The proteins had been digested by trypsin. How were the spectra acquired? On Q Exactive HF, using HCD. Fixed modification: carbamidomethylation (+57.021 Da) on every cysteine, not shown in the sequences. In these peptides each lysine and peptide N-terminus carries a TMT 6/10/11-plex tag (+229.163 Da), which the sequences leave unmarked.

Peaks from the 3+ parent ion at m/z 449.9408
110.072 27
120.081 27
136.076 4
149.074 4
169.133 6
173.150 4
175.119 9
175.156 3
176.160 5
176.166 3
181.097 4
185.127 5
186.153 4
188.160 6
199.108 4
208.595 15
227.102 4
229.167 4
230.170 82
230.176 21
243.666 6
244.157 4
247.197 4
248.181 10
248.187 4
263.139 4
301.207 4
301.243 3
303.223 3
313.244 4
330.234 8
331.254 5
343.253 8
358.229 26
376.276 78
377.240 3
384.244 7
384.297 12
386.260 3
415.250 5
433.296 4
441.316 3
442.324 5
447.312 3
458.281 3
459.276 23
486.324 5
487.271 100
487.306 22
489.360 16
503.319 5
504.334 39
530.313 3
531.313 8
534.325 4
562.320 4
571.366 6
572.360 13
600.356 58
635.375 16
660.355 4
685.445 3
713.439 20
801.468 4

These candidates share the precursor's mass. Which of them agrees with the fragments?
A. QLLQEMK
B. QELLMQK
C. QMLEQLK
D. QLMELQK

B, peptide QELLMQK. Matched fragment ions of the b and y series: 2 for A, 7 for B, 3 for C and 3 for D.

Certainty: 99%
Fragment annotation:
376.276	y1
504.334	y2
635.375	y3
358.229	b1
487.271	b2
600.356	b3
713.439	b4
486.324	y2-H2O
487.306	y2-NH3
244.157	y2-NH3++
330.234	a1
459.276	a2
572.360	a3
685.445	a4
230.170	whole tag